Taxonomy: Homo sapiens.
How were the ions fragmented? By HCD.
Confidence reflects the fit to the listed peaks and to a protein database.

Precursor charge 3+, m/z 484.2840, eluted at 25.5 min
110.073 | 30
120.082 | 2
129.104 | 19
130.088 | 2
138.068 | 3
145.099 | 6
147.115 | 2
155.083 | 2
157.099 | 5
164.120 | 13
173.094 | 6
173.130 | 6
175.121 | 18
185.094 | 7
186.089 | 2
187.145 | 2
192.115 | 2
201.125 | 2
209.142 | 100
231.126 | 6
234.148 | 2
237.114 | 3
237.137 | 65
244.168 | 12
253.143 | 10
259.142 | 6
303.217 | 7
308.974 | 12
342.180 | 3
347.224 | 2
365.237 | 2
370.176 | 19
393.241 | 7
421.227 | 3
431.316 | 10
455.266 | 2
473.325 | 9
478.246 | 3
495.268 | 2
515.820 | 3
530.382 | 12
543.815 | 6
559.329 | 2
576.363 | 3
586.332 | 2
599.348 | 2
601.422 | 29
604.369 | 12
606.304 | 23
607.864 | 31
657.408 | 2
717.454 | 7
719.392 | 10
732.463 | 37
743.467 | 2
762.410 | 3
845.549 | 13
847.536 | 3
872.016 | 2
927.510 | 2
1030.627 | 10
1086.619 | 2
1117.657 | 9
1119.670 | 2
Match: VHKPSGQIMAVKR
How sure: near certain
Mods: none
Error: +4.4 ppm
Bonds covered: 7 of 12
From protein: Dual specificity mitogen-activated protein kinase kinase 4 (MAP2K4, P45985)
Observed mass: 1449.830 Da
Assigned peaks: 110.07 [Imm-H], 157.10 [internal-PS-CO], 175.12 [y1], 185.09 [internal-PS], 186.09 [internal-GQ], 209.14 [a2], 237.14 [b2], 303.22 [y2], 347.22 [b3-H2O], 365.24 [b3], 370.18 [internal-PSGQ], 473.33 [y4], 543.82 [y10++], 599.35 [y11-NH3++], 604.37 [y5], 607.86 [y11++], 717.45 [y6], 1086.62 [y10]